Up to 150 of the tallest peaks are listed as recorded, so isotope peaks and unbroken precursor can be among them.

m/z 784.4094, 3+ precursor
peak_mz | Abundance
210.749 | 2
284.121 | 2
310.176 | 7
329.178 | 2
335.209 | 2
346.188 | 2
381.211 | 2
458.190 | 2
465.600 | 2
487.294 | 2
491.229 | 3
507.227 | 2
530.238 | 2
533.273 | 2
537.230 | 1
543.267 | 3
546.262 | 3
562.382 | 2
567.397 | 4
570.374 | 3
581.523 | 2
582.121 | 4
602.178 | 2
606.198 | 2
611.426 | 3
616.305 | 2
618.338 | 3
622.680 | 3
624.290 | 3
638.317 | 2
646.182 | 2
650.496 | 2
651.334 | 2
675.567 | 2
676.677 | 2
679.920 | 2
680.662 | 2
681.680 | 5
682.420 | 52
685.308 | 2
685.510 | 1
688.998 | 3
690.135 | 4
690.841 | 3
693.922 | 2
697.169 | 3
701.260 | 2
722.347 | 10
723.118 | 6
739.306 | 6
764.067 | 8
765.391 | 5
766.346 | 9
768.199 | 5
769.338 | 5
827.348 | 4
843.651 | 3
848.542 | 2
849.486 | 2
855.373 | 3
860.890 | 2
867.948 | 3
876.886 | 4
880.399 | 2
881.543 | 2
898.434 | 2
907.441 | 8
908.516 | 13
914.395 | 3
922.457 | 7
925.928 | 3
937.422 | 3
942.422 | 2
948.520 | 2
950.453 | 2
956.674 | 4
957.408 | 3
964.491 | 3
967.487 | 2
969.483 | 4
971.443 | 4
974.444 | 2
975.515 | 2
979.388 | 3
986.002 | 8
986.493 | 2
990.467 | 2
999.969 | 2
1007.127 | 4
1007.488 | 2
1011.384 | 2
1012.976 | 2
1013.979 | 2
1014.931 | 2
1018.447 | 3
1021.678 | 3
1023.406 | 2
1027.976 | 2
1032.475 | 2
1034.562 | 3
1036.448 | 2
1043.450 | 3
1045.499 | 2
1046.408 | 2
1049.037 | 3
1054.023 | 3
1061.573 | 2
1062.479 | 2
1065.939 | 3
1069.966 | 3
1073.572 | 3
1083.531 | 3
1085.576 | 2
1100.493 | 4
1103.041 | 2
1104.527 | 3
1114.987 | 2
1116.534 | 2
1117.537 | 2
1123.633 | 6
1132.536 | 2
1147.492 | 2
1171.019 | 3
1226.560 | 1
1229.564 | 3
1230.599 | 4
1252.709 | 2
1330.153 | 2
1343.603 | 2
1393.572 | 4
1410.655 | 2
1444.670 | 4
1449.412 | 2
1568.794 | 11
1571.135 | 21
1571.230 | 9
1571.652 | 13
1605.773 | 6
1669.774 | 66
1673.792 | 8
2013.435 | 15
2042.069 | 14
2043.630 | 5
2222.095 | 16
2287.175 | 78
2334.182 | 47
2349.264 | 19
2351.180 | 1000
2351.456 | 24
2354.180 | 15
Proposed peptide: RVVIVDPETNKEM(ox)SVQEAYK
Confidence: 60%
Next best: none
Assignments:
y2 310.176
y3 381.211
b5 567.397
y5 638.317
b6 682.420
y12^2+ 722.347
b8 908.516
y16^2+ 942.422
y8 971.443
b17^2+ 986.002
y17-NH3^2+ 990.467
y9 1100.493
b19^2+ 1103.041
b10 1123.633
y14-CH4SO 1605.773
y14 1669.774
p 2351.180

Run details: Source species: Homo sapiens. Sample conditions: material: esophageal biopsy. The peptides come from proteins digested with trypsin. The instrument used was timsTOF Pro 2.